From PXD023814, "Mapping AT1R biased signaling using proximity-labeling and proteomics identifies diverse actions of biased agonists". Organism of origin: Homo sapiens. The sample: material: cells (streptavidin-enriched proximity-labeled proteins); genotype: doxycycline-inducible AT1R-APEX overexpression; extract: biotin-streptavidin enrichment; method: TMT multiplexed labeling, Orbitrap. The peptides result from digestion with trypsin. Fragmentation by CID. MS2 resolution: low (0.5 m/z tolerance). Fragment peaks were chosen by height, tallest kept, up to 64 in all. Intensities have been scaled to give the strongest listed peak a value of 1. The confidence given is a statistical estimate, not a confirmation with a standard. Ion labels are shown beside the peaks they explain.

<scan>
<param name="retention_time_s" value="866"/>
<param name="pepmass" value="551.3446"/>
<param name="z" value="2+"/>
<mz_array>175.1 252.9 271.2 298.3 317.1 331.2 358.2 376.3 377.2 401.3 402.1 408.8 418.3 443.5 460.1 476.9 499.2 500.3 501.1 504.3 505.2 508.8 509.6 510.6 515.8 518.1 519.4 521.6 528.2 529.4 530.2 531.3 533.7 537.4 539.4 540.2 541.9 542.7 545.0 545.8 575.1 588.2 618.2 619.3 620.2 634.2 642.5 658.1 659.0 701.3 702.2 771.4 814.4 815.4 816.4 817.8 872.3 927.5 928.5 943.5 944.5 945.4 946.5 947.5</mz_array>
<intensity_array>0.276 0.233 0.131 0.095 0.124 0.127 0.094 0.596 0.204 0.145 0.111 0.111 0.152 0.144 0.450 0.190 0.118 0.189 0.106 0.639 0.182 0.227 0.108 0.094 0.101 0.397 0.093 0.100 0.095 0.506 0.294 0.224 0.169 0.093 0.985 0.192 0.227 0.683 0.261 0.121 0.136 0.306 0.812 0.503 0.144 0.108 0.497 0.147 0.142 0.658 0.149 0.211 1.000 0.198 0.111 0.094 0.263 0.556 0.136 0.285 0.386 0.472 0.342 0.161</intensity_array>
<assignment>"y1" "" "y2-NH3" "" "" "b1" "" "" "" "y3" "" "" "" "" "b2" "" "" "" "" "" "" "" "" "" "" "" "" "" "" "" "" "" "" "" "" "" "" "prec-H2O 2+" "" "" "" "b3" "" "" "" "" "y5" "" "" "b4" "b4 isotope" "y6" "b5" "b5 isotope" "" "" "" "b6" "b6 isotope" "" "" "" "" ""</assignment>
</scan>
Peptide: [+229.1629]-TEQLIIR (confidence 0.99)
Mods: a TMT 6/10/11-plex tag on the N-terminus | Chemical formula: C46[13C]4H89N12[15N]O14 | Calculated monoisotopic mass: 1100.6756 Da | Precursor error: -0.9 ppm | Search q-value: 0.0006 | From protein: NPC intracellular cholesterol transporter 1 (NPC1, O15118) | Location: 405-411 | Protein's organism: Homo sapiens | Stretches of unproven order: none